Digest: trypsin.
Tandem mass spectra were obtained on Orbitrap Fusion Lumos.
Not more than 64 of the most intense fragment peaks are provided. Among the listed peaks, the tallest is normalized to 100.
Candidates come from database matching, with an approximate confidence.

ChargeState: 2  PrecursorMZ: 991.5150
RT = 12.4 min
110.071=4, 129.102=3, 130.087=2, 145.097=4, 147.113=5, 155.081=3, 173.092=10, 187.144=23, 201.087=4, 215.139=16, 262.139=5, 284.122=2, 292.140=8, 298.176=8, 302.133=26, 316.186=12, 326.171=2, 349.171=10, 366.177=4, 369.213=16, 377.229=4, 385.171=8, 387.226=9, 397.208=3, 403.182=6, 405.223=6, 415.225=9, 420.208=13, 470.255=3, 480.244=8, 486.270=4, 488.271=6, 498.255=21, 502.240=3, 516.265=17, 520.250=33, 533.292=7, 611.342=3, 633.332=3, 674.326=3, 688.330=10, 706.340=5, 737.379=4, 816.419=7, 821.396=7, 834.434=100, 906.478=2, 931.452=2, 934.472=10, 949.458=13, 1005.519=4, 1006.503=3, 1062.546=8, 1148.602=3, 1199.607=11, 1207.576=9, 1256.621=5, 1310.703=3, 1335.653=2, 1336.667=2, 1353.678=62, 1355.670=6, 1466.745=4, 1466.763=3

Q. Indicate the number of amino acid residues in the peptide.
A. The peptide is 19 residues long.

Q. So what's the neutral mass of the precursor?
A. It comes to 1981.015 Da, via (m/z − 1.00728) × 2.

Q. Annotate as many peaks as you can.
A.
y1 +K	147.113
y2 +D	262.139
y3 +S	349.171
y4 +A	420.208
y5 +L	533.292
y7 +GF	737.379
y8 +P	834.434
y9 +D	949.458
y10 +L	1062.546
y11 +H	1199.607
y12 +G	1256.621
y13 +P	1353.678
y14 +I	1466.763
b2 +TI	215.139
b3 +T	316.186
b4 +A	387.226
b5 +E	516.265
b11	1148.602
y1-H2O	129.102
y1-NH3	130.087
y4-NH3	403.182
y8-H2O	816.419
y9-H2O	931.452
b3-H2O	298.176
b4-H2O	369.213
b5-H2O	498.255
b6-H2O	611.342
a2	187.144
a5	488.271
int. TA-CO	145.097
int. PG	155.081
int. TA	173.092
int. AE	201.087
int. TAE-H2O	284.122
int. PGH	292.140
int. TAE	302.133
int. LDP	326.171
int. HLD	366.177
int. EIPG	397.208
int. IPGH	405.223
int. PGFLA	486.270
int. PGHLD	520.250
H immonium	110.071

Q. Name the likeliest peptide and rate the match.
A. {"TITAEIPGHLDPGFLASDK": "99%"}

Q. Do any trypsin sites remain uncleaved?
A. None.

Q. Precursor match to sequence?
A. From the calculated m/z, 991.5151, an error of -0.1 ppm follows.

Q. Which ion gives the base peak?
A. The ion observed at m/z 834.434 is y8. It represents the last 8 residues (PGFLASDK), charge 1+.